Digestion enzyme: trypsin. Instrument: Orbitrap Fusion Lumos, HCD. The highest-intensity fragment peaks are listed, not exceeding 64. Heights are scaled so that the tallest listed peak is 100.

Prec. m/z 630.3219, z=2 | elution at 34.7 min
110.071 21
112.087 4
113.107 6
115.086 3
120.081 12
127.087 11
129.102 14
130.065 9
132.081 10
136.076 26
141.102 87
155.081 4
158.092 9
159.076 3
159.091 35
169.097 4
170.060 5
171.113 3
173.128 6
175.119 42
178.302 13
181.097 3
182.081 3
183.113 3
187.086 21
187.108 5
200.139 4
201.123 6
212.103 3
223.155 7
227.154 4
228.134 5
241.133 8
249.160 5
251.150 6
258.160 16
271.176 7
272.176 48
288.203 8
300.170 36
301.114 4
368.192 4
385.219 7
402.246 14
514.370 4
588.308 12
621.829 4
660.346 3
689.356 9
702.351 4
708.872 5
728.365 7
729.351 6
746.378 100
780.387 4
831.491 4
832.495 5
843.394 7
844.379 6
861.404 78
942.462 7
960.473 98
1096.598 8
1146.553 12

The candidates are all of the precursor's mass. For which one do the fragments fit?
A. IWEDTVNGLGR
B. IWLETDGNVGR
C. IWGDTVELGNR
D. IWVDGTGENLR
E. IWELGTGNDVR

D fits best. Matched b and y ions by option: 5 for A, 4 for B, 5 for C, 11 for D and 4 for E.

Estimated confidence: confident, 99%
Explained peaks: 112.087 is Imm-R-NH3 | 158.092 is y1-NH3 | 159.076 is internal-GT | 159.091 is Imm-W | 175.119 is y1 | 200.139 is internal-NL-CO | 228.134 is internal-NL | 271.176 is y2-NH3 | 272.176 is a2 | 288.203 is y2 | 300.170 is b2 | 301.114 is internal-GEN | 385.219 is y3-NH3 | 402.246 is y3 | 588.308 is y5 | 689.356 is y6 | 728.365 is y7-H2O | 729.351 is b7 | 746.378 is y7 | 843.394 is y8-H2O | 844.379 is y8-NH3 | 861.404 is y8 | 942.462 is y9-H2O | 960.473 is y9 | 1146.553 is y10